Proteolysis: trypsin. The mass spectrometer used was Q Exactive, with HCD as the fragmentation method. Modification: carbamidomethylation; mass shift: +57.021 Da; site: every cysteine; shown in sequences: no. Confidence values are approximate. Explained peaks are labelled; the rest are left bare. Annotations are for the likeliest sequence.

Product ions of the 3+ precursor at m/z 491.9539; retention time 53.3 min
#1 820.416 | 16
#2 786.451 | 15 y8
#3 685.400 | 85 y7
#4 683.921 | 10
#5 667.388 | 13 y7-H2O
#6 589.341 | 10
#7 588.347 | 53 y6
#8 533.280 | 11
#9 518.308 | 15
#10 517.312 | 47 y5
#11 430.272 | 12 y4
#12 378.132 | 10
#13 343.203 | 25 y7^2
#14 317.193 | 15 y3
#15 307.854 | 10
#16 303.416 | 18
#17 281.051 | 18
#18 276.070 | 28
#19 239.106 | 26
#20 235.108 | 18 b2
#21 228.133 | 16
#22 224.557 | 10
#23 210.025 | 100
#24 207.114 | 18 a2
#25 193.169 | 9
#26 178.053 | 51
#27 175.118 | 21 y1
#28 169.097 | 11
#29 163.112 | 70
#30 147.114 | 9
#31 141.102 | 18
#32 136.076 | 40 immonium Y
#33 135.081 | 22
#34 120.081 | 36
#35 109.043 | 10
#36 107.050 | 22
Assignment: YAVQLLTPASLAAR (prob. 0.99)
Calculated monoisotopic mass: 1472.8351 Da | Matched intensity: 40% | Residues the ladder does not order: Y1-A2, V3-L6